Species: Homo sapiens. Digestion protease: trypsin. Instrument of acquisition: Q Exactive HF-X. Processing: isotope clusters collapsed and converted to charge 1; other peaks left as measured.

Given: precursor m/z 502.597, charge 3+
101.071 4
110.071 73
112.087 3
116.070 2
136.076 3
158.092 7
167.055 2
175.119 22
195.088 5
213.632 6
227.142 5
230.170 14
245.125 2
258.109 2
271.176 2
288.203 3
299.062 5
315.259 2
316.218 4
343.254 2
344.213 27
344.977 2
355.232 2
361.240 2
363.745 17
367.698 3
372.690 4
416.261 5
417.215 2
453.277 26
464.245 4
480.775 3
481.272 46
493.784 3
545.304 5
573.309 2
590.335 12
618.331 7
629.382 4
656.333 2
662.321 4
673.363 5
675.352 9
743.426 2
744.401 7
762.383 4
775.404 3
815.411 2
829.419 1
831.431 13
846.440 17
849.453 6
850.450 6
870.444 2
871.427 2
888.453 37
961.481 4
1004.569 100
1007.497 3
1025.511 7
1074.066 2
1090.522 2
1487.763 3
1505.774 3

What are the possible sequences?
1) (+229.16)-NHHGSAQEQLR: 99%

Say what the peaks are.
imm. Q: 101.071
imm. H: 110.071
imm. R-NH3: 112.087
y1-NH3: 158.092
y1: 175.119
internal-HG: 195.088
tag ion: 230.170
internal-QE: 258.109
y2-NH3: 271.176
y2: 288.203
a1: 316.218
b1: 344.213
b5-H2O^2+: 372.690
y3: 416.261
b6^2+: 417.215
a2: 453.277
b2-NH3: 464.245
b2: 481.272
y4: 545.304
a3: 590.335
b3: 618.331
y5-NH3: 656.333
y5: 673.363
b4: 675.352
y6: 744.401
b5: 762.383
b6-H2O: 815.411
y7: 831.431
y8-H2O: 870.444
y8-NH3: 871.427
y8: 888.453
b7: 961.481
y9-H2O: 1007.497
y9: 1025.511
b8: 1090.522
precursor: 1505.774